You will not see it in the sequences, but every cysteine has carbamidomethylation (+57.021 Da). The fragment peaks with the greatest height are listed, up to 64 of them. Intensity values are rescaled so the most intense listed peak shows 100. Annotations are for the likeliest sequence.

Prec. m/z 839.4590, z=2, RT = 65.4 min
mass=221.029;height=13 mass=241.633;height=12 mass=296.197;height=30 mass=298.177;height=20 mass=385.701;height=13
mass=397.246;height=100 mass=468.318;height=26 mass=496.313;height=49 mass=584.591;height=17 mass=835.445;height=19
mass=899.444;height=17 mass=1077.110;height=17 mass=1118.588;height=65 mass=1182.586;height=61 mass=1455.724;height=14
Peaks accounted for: 296.197 [internal PVV], 298.177 [b2], 397.246 [b3], 468.318 [a4], 496.313 [b4], 835.445 [y9-CH4SO], 899.444 [y9], 1182.586 [y12]
Best hit: K(+72.02)PVVPSVPM(+15.99)ASPAPGR (0.40)
Measured neutral mass: 1676.903 Da

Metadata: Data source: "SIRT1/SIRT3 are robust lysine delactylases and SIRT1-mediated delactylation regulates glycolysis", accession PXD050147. Source species: Homo sapiens. The sample: strain: HepG2; material: cells; health: hepatoblastoma; genotype: SIRT1 knockout; extract: lysine lactylation peptide enrichment (pan anti-Kla). The proteins had been digested by trypsin. Acquisition: HCD on Q Exactive HF.